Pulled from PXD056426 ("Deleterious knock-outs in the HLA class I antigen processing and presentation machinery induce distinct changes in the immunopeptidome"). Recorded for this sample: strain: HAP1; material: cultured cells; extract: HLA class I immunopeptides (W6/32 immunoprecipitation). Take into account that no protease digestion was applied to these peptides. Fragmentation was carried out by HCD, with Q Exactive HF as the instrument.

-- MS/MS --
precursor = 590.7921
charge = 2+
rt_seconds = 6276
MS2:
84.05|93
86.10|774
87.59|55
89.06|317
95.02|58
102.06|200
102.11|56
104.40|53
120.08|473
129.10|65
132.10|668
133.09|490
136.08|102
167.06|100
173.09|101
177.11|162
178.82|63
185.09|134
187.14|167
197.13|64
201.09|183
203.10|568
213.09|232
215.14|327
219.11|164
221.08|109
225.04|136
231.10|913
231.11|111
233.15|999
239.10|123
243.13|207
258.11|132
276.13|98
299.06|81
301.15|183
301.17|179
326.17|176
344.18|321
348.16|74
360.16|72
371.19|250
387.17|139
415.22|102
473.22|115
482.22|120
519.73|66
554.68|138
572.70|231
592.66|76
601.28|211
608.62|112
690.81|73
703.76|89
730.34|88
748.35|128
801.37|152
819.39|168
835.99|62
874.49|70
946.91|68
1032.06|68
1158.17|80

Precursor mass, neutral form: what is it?
1179.570 Da, obtained as 2 × (m/z − 1.00728).

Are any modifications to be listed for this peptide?
Negative.

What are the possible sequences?
1. TEIEQFAETL (confidence 0.99)

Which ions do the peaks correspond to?
| m/z | ion |
|---|---|
| 84.05 | immonium E-18 |
| 86.10 | immonium L/I |
| 102.06 | immonium E |
| 120.08 | immonium F |
| 132.10 | y1 |
| 173.09 | int. AE-28 |
| 201.09 | int. AE |
| 203.10 | a2 |
| 213.09 | b2-18 |
| 215.14 | y2-18 |
| 219.11 | int. FA |
| 231.10 | b2 |
| 233.15 | y2 |
| 243.13 | int. EI |
| 258.11 | int. EQ |
| 276.13 | int. QF |
| 326.17 | b3-18 |
| 344.18 | b3 |
| 348.16 | int. FAE |
| 371.19 | int. IEQ |
| 415.22 | y4-18 |
| 473.22 | b4 |
| 601.28 | b5 |
| 730.34 | b6-18 |
| 748.35 | b6 |
| 801.37 | b7-18 |
| 819.39 | b7 |

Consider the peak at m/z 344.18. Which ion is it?
m/z 344.18: b3, the first 3 residues (TEI), charge 1+.

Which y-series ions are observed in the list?
y1 and y2.

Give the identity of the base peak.
The ion observed at m/z 233.15 is y2. It represents the last 2 residues (TL), charge 1+.

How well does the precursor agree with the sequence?
By calculation the m/z is 590.7902, which means an error of +3.1 ppm.